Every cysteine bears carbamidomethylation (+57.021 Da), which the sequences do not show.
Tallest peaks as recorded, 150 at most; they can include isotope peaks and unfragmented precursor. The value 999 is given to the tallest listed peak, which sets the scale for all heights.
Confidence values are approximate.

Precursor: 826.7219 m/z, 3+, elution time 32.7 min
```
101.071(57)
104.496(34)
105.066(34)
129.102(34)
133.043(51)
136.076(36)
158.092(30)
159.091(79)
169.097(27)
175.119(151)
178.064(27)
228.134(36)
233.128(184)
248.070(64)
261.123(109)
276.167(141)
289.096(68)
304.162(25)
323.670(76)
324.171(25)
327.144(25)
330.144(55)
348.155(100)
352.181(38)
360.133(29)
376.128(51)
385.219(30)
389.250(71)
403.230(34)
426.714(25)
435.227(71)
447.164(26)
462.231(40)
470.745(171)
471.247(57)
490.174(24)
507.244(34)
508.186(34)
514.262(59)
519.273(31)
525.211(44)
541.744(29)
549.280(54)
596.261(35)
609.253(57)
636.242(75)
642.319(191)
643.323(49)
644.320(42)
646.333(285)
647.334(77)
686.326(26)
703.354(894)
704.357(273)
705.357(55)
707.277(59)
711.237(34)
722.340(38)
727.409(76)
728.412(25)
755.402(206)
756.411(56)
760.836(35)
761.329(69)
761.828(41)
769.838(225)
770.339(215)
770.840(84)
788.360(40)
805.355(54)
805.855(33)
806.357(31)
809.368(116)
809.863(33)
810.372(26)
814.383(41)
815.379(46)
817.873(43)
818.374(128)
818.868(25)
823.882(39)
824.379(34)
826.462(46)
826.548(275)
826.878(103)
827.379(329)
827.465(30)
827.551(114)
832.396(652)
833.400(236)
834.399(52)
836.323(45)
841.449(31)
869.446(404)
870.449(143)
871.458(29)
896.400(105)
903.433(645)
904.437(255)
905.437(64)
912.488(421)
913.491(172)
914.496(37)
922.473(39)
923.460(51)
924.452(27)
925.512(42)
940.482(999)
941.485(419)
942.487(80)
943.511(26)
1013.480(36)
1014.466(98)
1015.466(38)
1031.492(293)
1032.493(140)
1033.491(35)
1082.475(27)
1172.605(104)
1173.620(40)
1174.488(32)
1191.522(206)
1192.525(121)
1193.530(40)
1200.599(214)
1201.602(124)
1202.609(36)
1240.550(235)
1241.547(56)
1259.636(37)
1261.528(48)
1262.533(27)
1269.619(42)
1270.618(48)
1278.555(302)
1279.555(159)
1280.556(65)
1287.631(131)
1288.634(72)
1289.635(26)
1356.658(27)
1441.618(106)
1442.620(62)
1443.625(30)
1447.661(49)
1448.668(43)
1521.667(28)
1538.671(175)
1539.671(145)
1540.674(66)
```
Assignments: y1 (175.119); y2 (276.167); y3 (389.250); y4 (549.280); y5 (646.333); y5++ (323.670); y6 (703.354); y6++ (352.181); y7 (832.396); y8 (903.433); y9 (1031.492); y10 (1191.522); y10++ (596.261); y11 (1278.555); y12 (1441.618); y13 (1538.671); y13++ (769.838); y14++ (805.355); b3 (385.219); b4 (514.262); b5 (642.319); b6 (755.402); b7 (869.446); b7++ (435.227); b8 (940.482); b8++ (470.745); b9++ (519.273); b10 (1200.599); b11 (1287.631); b12 (1447.661); b13++ (788.360); b14++ (823.882); y1-NH3 (158.092); y6-NH3 (686.326); y7-H2O (814.383); y9-H2O (1013.480); y9-NH3 (1014.466); y9-H2O++ (507.244); y10-NH3 (1174.488); y11-NH3 (1261.528); y13-H2O++ (760.836); y13-NH3++ (761.329); b7-NH3++ (426.714); b8-H2O (922.473); b8-NH3 (923.460); b8-NH3++ (462.231); b11-H2O (1269.619); a6 (727.409); a7 (841.449); a8 (912.488); a10 (1172.605); a11 (1259.636); int. AP (169.097); int. LN (228.134); int. PY-CO (233.128); int. SC (248.070); int. PY (261.123); int. CQ (289.096); int. PYS-H2O (330.144); int. PYS (348.155); int. CQA (360.133); int. SCQ (376.128); int. SCQA (447.164); int. PYSC (508.186); int. PYSCQ (636.242); int. PYSCQA (707.277); Imm-Q (101.071); Imm-C(cam) (133.043); Imm-Y (136.076); y5++ 13C (324.171); b8++ 13C (471.247); b5 13C (643.323); y5 13C (647.334); y6 13C (704.357); y6 13C2 (705.357); a6 13C (728.412); b6 13C (756.411); y13-NH3++ 13C (761.828); y13++ 13C (770.339); y13++ 13C2 (770.840); y14++ 13C (805.855); y14++ 13C2 (806.357); b14++ 13C (824.379); y7 13C (833.400); y7 13C2 (834.399); b7 13C (870.449); b7 13C2 (871.458); y8 13C (904.437); y8 13C2 (905.437); a8 13C (913.491); a8 13C2 (914.496); b8 13C (941.485); b8 13C2 (942.487); y9-NH3 13C (1015.466); y9 13C (1032.493); y9 13C2 (1033.491); y10 13C (1192.525); y10 13C2 (1193.530); b10 13C (1201.602); b10 13C2 (1202.609); y11-NH3 13C (1262.533); b11-H2O 13C (1270.618); y11 13C (1279.555); y11 13C2 (1280.556); b11 13C (1288.634); b11 13C2 (1289.635); y12 13C (1442.620); y12 13C2 (1443.625); b12 13C (1448.668); y13 13C (1539.671); y13 13C2 (1540.674)
Shortlist:
- LRDEQLNAPYSCQAEGPCLTR (99%)
Mods: only the fixed ones; Elemental formula: C102H164N32O36S2; Calculated mass: 2477.1427 Da; Precursor mass error: +0.5 ppm; Intensity explained: 84%; Backbone bonds with an ion: 18 of 20; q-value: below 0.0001; Species: Homo sapiens; Observed mass: 2477.144 Da

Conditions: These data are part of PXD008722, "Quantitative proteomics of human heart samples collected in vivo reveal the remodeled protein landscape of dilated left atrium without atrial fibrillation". Biological source: Homo sapiens. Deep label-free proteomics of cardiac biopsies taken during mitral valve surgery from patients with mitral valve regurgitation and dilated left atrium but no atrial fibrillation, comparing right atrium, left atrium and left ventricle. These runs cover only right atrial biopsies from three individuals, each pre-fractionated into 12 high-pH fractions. The sample: material: right atrium biopsy; clinical group: mitral valve regurgitation; fraction: 6. The proteins had been digested by trypsin. How were the spectra acquired? On Q Exactive, using HCD.